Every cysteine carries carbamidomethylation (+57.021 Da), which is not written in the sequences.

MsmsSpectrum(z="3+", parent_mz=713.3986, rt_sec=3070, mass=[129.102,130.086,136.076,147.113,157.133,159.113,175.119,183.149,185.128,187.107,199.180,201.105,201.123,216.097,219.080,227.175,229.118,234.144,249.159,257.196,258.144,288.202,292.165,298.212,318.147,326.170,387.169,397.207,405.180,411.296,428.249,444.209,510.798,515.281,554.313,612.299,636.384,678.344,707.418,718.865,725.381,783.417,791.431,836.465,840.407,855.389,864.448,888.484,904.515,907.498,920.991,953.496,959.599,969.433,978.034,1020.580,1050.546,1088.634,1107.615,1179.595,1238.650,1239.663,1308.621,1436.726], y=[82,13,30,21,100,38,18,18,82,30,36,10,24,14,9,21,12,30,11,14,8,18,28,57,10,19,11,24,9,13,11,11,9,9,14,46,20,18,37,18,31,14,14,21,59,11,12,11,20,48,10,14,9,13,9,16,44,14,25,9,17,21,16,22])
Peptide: ALLLYKKEEPIDISQYSK, high
Modified residues: none; Formula: C99H160N22O30; Precursor error: +3.2 ppm; Matched intensity: 64%; Residues the ladder does not order: A1-L2, Y5-K6, S14-Q15
Fragment matches: 129.102 y1-18 | 130.086 y1-17 | 136.076 immonium Y | 147.113 y1 | 157.133 a2 | 185.128 b2 | 199.180 int. LL-28 | 201.123 int. IS | 216.097 int. SQ | 227.175 int. LL | 229.118 int. ID | 234.144 y2 | 257.196 int. KK | 258.144 int. KE | 292.165 int. YK | 298.212 b3 | 326.170 int. PID | 397.207 y3 | 411.296 b4 | 444.209 int. DISQ | 515.281 int. KKEE | 612.299 y5 | 718.865 y12^2+ | 725.381 y6 | 840.407 y7 | 864.448 y14^2+ | 920.991 y15^2+ | 953.496 y8 | 959.599 b8 | 1050.546 y9 | 1088.634 b9 | 1179.595 y10 | 1308.621 y11 | 1436.726 y12

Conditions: Taxon: Homo sapiens. Recorded for this sample: clinical group: histologically normal; time: fetal; material: ovary; extract: basic reversed-phase peptide fractionation; method: basic reversed-phase fractionation, LTQ Orbitrap Elite; fraction: 17. Proteolytic enzyme: trypsin. The technique used to fragment the peptides was HCD.